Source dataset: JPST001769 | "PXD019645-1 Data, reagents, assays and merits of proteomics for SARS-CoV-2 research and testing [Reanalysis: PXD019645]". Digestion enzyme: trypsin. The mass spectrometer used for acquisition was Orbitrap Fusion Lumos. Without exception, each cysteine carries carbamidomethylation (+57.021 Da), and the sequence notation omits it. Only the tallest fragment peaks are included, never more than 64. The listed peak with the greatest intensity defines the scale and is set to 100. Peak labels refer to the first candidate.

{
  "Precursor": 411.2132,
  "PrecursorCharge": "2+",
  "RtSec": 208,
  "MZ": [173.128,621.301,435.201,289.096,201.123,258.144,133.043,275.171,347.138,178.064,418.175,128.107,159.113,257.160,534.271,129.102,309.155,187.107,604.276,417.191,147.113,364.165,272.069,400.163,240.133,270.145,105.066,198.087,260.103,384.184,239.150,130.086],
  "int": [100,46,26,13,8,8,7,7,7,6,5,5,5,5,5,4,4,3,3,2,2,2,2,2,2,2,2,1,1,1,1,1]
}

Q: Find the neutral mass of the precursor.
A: Computed: 820.412 Da. Method: (m/z − 1.00728) × 2.

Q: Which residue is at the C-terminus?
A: It is lysine (K).

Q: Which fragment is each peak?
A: 147.113 (y1 +K), 275.171 (y2 +Q), 435.201 (y3 +C), 534.271 (y4 +V), 621.301 (y5 +S), 201.123 (b2 +SI), 129.102 (y1-H2O), 130.086 (y1-NH3), 257.160 (y2-H2O), 258.144 (y2-NH3), 417.191 (y3-H2O), 418.175 (y3-NH3), 604.276 (y5-NH3), 270.145 (b3-H2O), 173.128 (a2), 159.113 (int SV-CO), 187.107 (int SV), 289.096 (int CQ), 347.138 (int SVC), 133.043 (imm. C(cam))

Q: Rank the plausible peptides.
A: SISVCQK
Posterior probability: 99%

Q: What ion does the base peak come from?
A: m/z: 173.128 | Ion: a2 | Description: the first 2 residues (SI), charge 1+, minus CO

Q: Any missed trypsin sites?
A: There are none.

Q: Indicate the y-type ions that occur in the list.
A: y1, y2, y3, y4 and y5.